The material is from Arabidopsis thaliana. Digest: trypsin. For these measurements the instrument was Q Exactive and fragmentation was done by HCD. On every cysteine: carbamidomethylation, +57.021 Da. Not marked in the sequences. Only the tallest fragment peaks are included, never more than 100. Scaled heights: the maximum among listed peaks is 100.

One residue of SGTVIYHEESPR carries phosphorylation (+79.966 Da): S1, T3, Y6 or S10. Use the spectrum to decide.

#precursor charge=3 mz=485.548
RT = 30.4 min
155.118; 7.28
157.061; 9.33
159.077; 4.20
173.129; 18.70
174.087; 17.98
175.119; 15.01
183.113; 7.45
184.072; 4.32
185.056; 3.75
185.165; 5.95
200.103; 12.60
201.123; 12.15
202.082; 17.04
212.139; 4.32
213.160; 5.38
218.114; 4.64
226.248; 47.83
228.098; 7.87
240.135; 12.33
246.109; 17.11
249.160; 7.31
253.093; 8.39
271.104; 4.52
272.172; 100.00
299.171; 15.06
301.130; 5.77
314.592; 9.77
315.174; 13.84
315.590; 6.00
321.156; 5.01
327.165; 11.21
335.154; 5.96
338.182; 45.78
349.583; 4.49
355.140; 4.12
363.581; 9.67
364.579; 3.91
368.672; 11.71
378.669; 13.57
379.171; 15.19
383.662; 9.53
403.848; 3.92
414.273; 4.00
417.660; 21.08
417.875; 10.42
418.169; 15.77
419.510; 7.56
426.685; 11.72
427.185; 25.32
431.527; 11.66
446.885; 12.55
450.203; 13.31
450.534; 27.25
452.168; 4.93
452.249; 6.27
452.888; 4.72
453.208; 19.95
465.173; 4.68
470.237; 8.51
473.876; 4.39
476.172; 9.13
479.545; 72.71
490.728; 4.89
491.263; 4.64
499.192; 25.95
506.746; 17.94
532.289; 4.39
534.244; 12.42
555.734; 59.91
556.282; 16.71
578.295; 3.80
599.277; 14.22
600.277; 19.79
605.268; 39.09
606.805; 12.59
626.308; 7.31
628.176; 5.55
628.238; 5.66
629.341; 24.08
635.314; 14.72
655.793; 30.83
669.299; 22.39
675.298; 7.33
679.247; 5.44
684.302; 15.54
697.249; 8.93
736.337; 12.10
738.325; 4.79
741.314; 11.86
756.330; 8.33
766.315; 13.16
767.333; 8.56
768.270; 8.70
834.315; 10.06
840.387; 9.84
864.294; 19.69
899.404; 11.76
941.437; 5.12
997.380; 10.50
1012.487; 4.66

S10, not Y6, is consistent with y6++ at 417.660, y5+ at 697.249 and y6+ at 834.315. y7++ at 499.192, y8++ at 555.734 and y9++ at 605.268: consistent with S10, not with T3. What is seen for y8++ at 555.734, y9++ at 605.268 and y10++ at 655.793 fits S10 and does not fit S1. The location is S10: SGTVIYHEES[Phospho]PR.

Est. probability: 0.99
Peak annotations: {"175.12": "y1+", "272.17": "y2+", "697.25": "y5+", "834.32": "y6+", "417.66": "y6++", "997.38": "y7+", "499.19": "y7++", "555.73": "y8++", "605.27": "y9++", "403.85": "y9+++", "655.79": "y10++", "684.30": "y11++", "246.11": "b3+", "470.24": "y4-H3PO4+", "599.28": "y5-H3PO4+", "679.25": "y5-H2O+", "736.34": "y6-H3PO4+", "368.67": "y6-H3PO4++", "899.40": "y7-H3PO4+", "450.20": "y7-H3PO4++", "1012.49": "y8-H3PO4+", "506.75": "y8-H3PO4++", "556.28": "y9-H3PO4++", "606.81": "y10-H3PO4++", "635.31": "y11-H3PO4++", "675.30": "y11-H2O++", "228.10": "b3-H2O+", "327.17": "b4-H2O+", "218.11": "a3+", "452.89": "p-H3PO4+++", "479.55": "p-H2O+++", "159.08": "internal-GT", "173.13": "internal-TV-CO", "183.11": "internal-TV-H2O", "185.17": "internal-VI-CO", "201.12": "internal-TV", "213.16": "internal-VI", "301.13": "internal-YH"}